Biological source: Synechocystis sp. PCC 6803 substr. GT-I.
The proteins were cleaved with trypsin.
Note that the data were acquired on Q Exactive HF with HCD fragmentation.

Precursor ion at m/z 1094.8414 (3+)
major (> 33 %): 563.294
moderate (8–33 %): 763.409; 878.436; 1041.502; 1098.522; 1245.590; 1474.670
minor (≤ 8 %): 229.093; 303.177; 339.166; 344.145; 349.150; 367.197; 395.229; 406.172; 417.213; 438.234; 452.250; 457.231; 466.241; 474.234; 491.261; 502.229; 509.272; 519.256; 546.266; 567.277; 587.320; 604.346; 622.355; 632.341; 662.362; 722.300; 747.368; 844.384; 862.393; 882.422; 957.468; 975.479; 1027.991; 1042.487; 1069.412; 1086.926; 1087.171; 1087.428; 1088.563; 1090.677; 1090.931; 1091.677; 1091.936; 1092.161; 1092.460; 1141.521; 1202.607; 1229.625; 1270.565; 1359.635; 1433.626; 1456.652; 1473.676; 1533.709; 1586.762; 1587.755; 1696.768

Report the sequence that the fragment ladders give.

The precursor ion (m/z 1094.8414, charge 3+) has a neutral mass of 3281.502 Da.

Take water plus a proton (19.018) as the start and read the y series from the C-terminus:
y2 303.177: +284.159 = a gap that could be Q + R
y3 466.241: +163.064 = Y
y4 563.294: +97.053 = P
y5 662.362: +99.068 = V
y6 763.409: +101.047 = T
y7 878.436: +115.027 = D
y8 1041.502: +163.066 = Y
y9 1098.522: +57.020 = G
y10 1245.590: +147.068 = F
y11 1359.635: +114.045 = N
y12 1473.676: +114.041 = N
y13 1586.762: +113.086 = L/I
The gap from the last y ion to the whole peptide (MH+) is 1695.75, which corresponds to a gap, left open

With a proton (1.007) as the starting point, the b ladder from the N-terminus reads:
b ion 349.150: +348.143 = a gap, left open
b ion 406.172: +57.022 = G
b ion 519.256: +113.084 = L/I
b ion 632.341: +113.085 = L/I
b ion 747.368: +115.027 = D
b ion 862.393: +115.025 = D
b ion 975.479: +113.086 = L/I
b ion 1088.563: +113.084 = L/I
b ion 1202.607: +114.044 = N
b ion 1533.709: +331.102 = a gap, left open
b ion 1696.768: +163.059 = Y

From these steps alone: [gap 348.143]GLLDDLLN[gap 331.102]YLNNFGYDTVPY[gap 284.159]. Each L may be isoleucine.

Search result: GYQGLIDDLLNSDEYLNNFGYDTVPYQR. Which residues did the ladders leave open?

Gap 348.143 -> GYQ (348.143)
Gap 331.102 -> SDE (331.102)
Gap 284.159 -> QR (284.160)
Whole peptide: calculated 3281.515 Da, measured 3281.502.

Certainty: 99%
Fragment annotation:
229.09,int NN
303.18,y2
344.15,int IDD
349.15,b3
406.17,b4
457.23,int LIDD
466.24,y3
491.26,a5
502.23,b5-NH3
519.26,b5
546.27,y4-NH3
563.29,y4
604.35,a6
632.34,b6
662.36,y5
747.37,b7
763.41,y6
844.38,b8-H2O
862.39,b8
878.44,y7
957.47,b9-H2O
975.48,b9
1041.50,y8
1088.56,b10
1098.52,y9
1202.61,b11
1245.59,y10
1359.64,y11
1456.65,y12-NH3
1473.68,y12
1474.67,y12 isotope
1533.71,b14
1586.76,y13
1587.76,y13 isotope
1696.77,b15